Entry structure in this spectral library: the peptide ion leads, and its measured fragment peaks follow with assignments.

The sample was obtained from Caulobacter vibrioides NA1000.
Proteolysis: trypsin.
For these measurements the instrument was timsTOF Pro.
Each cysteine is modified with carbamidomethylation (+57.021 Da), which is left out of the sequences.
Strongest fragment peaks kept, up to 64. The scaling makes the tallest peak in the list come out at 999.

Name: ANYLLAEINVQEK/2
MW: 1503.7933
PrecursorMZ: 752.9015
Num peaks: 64
249.158 24 YL-CO internal
277.153 18 YL internal
295.166 20
304.122 54
304.130 57
321.153 31 a3
329.189 56
332.126 21 b3-NH3
348.194 22
349.151 486 b3
386.200 33 y3-H2O
387.180 40
387.193 32 y3-NH3
390.239 27 YLL internal
391.192 26
404.208 54 y3
417.212 106
434.246 44
435.239 30
445.210 54 b4-NH3
462.235 213 b4
489.252 20
489.268 19
503.274 76 y4
511.264 18
527.287 49
530.290 39
530.300 38
533.269 51
541.344 25
547.322 83 a5
558.292 49 b5-NH3
575.323 123 b5
583.273 20
603.308 29
617.329 193 y5
642.370 19
646.359 20 b6
657.392 20
730.387 37
730.412 165 y6
731.339 30
758.371 28 b7-NH3
768.422 27
775.394 20 b7
786.356 22
859.450 261 y7
892.449 22
906.443 25
930.486 413 y8
932.479 74
964.418 72
971.466 18
1036.858 29
1043.566 384 y9
1048.004 31
1080.546 27
1156.658 45 y10
1158.664 89
1182.626 25
1197.555 18
1319.722 20 y11
1486.764 55
1504.759 999
Certainty: high

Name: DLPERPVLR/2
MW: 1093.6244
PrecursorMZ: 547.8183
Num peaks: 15
433.763 14 y7 2+
484.324 12 y4
539.306 14 prec-NH3 2+
543.321 11
623.400 11 y5-NH3
656.409 10
752.442 11 y6-NH3
849.494 96 y7-NH3
866.521 20 y7
868.484 32
920.515 18 b8
979.606 204 y8
1034.618 10
1077.599 21
1094.631 999 prec
Certainty: high

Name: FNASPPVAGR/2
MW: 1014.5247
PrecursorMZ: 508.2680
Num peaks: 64
262.118 182 b2
263.118 87
283.149 30
302.115 53
304.180 59
331.154 46
333.155 266 b3
337.227 27
343.201 74
358.146 48
364.657 44
386.151 50
390.057 22
401.220 28
403.164 31 b4-NH3
403.176 33
420.186 144 b4
422.236 34 PPVAG internal
424.198 43
426.219 39 y9-NH3 2+
441.710 40
449.257 30
451.193 29
459.193 53
468.113 46
483.265 27
490.747 46
499.300 139 y5
504.222 49
525.322 32
536.318 32
546.751 43
548.289 43
578.339 32
579.320 111 y6-NH3
593.239 79
596.351 999 y6
598.177 27
651.808 43
666.354 38 y7-NH3
670.325 31
672.672 38
683.381 376 y7
712.354 40
738.348 31
751.274 28
754.420 397 y8
755.286 49
755.948 26
759.356 23
765.413 71
782.346 31
783.312 49
792.362 27
807.334 32
833.436 30
847.378 38
851.426 32 y9-NH3
868.450 25
868.474 27 y9
870.369 36
879.419 29
963.502 25
975.404 37
Certainty: high

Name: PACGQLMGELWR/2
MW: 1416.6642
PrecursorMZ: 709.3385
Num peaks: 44
235.082 12
301.135 35 a3
329.127 112 b3
346.118 52 CGQ internal
361.199 27 y2
372.134 21
386.151 37 b4
403.176 16
442.177 22
459.205 12 CGQL internal
469.186 26
474.284 44 y3
486.213 21 a5
497.178 26 b5-NH3
514.205 106 b5
514.241 12
530.235 13
561.749 10
562.266 10
603.324 47 y4
627.288 64 b6
629.291 18
645.253 15
660.344 214 y5
701.321 18
702.340 11
758.328 49 b7
791.382 196 y6
904.469 125 y7
944.400 14 b9
1032.518 23 y8
1057.479 26 b10
1072.519 11 y9-NH3
1089.553 135 y9
1122.495 21
1231.552 32 y10-H2O
1249.574 78
1249.583 168 y10
1320.628 93 y11
1357.580 25
1400.645 40
1416.721 23
1417.672 999 prec
1418.611 18
Certainty: high

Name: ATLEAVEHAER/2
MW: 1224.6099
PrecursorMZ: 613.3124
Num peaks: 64
215.139 18 TL internal
243.133 62 LE internal
244.128 19
268.165 187 b3-H2O
302.136 45
304.160 52 y2
314.170 76 LEA internal
328.147 41
338.138 15
344.182 47 TLE internal
355.164 23
357.213 21
366.177 19 VEH internal
371.191 36
373.177 19
375.197 165 y3
387.221 26 a4
397.211 42 b4-H2O
413.247 15
415.219 192 b4
440.256 19
441.235 19
450.232 23
454.229 26
458.262 36 a5
468.248 53 b5-H2O
484.269 15
486.253 100 b5
487.278 38
495.228 22 y4-NH3
512.257 438 y4
513.293 15
514.290 19
541.301 20
566.255 50
567.316 28 b6-H2O
568.787 15 y10-H2O 2+
583.289 36
585.329 61 b6
595.798 21
604.308 137 prec-H2O 2+
623.288 60 y5-H2O
624.263 23
641.300 653 y5
641.331 17
711.295 16
723.341 18 y6-NH3
724.357 17
740.328 29
740.368 582 y6
766.339 21
794.378 41 y7-NH3
811.405 863 y7
851.421 19
851.427 51 b8
922.436 212 y8-H2O
940.447 667 y8
943.455 31
1017.513 29
1051.509 22 b10
1053.534 823 y9
1154.586 268 y10
1182.601 22
1225.619 999 prec
Certainty: high